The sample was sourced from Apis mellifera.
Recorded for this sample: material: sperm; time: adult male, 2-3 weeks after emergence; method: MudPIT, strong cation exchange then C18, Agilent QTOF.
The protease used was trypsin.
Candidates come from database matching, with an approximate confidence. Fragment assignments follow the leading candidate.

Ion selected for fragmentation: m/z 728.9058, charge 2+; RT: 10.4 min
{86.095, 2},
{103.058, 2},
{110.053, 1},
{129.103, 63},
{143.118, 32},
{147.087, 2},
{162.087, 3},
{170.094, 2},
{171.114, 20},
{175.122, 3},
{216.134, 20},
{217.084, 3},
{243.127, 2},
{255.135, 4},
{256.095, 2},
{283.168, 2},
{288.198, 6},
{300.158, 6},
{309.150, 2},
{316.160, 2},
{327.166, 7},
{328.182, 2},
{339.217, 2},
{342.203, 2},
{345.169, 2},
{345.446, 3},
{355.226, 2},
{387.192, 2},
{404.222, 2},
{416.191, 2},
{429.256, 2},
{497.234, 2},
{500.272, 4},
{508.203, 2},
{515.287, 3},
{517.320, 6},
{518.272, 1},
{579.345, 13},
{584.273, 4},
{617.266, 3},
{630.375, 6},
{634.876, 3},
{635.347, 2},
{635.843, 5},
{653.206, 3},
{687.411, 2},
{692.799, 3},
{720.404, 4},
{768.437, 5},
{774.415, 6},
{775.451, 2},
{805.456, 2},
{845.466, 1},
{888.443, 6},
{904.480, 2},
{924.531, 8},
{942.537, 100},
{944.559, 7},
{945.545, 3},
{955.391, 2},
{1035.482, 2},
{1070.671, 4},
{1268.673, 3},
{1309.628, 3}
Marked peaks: 175.122 y1; 404.222 y4; 517.320 y5; 630.375 y6; 687.411 y7; 845.466 y9; 942.537 y10; 1070.671 y11; 579.345 y12++; 171.114 b2; 300.158 b3; 387.192 b4; 515.287 b5; 342.203 b7++; 316.160 y3-NH3; 500.272 y5-NH3; 924.531 y10-H2O; 1268.673 y13-H2O; 634.876 y13-H2O++; 635.347 y13-NH3++; 143.118 a2; 720.404 parent-NH3++; 216.134 internal SK; 217.084 internal ES; 86.095 imm(L/I)
Suggested sequence: GIESKPASGLLAASR
Chance of being right: 99%
Could also be: n/a
Calculated mass: 1455.8045 Da
Error: -5.1 ppm
Measured neutral mass: 1455.797 Da